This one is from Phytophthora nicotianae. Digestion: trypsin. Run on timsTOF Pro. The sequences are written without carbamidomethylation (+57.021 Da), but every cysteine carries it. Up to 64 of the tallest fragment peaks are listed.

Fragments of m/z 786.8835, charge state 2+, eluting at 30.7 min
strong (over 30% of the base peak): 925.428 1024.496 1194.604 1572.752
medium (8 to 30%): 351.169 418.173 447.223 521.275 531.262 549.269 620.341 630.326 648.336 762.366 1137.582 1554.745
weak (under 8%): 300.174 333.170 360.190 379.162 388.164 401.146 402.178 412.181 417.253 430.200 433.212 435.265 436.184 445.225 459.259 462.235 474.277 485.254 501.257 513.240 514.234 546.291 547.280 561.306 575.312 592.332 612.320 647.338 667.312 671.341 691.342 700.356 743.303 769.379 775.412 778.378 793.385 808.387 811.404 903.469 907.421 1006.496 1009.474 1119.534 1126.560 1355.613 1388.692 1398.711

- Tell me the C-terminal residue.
  K, that is, lysine.

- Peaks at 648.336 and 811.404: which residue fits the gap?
  Taking the difference yields 163.068, in agreement with tyrosine (Y), residue mass 163.063.

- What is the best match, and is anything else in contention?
  1) SSGFGLVYDTVNDAK (secure, 99%)

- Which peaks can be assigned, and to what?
  y4+ 447.22
y5+ 546.29
y6+ 647.34
y7+ 762.37
y8+ 925.43
y9+ 1024.50
y10+ 1137.58
y11+ 1194.60
y12++ 671.34
b4+ 379.16
b5+ 436.18
b6+ 549.27
b7+ 648.34
b8+ 811.40
b13+ 1355.61
y8-H2O+ 907.42
y9-H2O+ 1006.50
y13-NH3++ 691.34
b5-H2O+ 418.17
b6-H2O+ 531.26
b7-H2O+ 630.33
b8-H2O+ 793.39
b10-H2O+ 1009.47
a4+ 351.17
a6+ 521.28
a7+ 620.34
parent+ 1572.75
int. FGLV 417.25

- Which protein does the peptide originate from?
  40S ribosomal protein S24 (AM587_10014458, W2L9S2), residues 72 to 86 (shared; other genes: 1).

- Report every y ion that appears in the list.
  y4, y5, y6, y7, y8, y9, y10, y11 and y12.

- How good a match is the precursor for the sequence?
  Theoretical m/z 786.8807; mass error +3.6 ppm.